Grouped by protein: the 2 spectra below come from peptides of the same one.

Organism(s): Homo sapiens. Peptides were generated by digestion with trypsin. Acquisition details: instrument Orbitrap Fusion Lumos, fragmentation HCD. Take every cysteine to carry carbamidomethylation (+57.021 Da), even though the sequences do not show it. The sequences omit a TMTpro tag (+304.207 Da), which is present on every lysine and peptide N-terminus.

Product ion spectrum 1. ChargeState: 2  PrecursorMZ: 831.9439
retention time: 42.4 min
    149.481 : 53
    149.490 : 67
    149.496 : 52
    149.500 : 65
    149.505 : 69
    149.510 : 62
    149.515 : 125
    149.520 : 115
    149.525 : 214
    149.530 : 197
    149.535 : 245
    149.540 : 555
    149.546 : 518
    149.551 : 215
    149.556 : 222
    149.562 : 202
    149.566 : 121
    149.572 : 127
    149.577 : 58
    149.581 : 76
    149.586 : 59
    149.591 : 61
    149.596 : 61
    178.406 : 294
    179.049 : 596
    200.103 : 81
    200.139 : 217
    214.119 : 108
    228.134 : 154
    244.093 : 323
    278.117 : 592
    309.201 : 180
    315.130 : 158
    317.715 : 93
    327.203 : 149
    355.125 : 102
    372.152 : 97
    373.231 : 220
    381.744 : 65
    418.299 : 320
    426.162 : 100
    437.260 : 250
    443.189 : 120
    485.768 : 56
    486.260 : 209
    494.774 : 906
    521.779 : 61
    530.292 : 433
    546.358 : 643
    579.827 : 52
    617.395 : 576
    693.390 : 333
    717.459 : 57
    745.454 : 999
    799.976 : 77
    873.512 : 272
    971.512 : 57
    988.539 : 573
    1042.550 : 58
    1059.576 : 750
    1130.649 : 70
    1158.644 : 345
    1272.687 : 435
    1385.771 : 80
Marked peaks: y1+ 179.049, y2+ 278.117, b1+ 418.299, b2+ 546.358, b3+ 617.395, b4+ 745.454, b5+ 873.512, b6+ 988.539, b7+ 1059.576, b8+ 1158.644, b9+ 1272.687, b10+ 1385.771, b6-NH3+ 971.512, b7-NH3+ 1042.550, a4+ 717.459, a8+ 1130.649, internal QA 200.103, internal NI-CO 200.139, internal VN 214.119, internal NI 228.134, internal QD 244.093, internal QDA 315.130, internal VNI 327.203, internal QQD 372.152, internal AQQD 443.189
Candidate: LQAQQDAVNIVC
Probability correct: 0.99

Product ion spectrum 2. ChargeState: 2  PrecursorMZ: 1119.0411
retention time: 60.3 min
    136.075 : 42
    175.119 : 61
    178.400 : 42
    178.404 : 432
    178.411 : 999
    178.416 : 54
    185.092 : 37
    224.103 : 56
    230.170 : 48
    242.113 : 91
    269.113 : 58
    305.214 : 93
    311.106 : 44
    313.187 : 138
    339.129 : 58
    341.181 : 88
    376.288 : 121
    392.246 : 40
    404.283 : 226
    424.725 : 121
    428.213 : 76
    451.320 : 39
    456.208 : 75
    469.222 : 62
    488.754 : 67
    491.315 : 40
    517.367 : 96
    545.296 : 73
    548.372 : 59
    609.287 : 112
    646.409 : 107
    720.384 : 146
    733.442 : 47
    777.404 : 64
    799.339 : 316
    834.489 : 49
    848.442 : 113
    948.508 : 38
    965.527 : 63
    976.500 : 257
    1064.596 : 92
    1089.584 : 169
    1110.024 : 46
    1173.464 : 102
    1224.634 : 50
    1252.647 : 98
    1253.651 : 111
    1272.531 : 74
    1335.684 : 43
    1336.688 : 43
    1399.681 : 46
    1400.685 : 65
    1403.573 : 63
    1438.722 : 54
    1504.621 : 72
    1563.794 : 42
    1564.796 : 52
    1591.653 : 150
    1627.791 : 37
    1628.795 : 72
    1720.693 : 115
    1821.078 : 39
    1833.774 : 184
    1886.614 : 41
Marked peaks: y1+ 175.119, y3+ 469.222, y6+ 799.339, y9+ 1173.464, y10+ 1272.531, y11+ 1403.573, y12+ 1504.621, y13+ 1591.653, y14+ 1720.693, y15+ 1833.774, b1+ 404.283, b2+ 517.367, b3+ 646.409, b4+ 733.442, b5+ 834.489, b6+ 965.527, b7+ 1064.596, b8+ 1224.634, b10+ 1438.722, a1+ 376.288, parent-H2O++ 1110.024, imm. Y 136.075, whole tag 305.214
Candidate: VLESTMVCVDNSEYMR
Probability correct: 0.90

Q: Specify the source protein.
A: 26S proteasome non-ATPase regulatory subunit 4 (PSMD4, P55036).

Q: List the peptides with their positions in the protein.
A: VLESTMVCVDNSEYMR (2-17), LQAQQDAVNIVC (26-37).

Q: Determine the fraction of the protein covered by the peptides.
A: That is 28 of 377 residues, so 7%.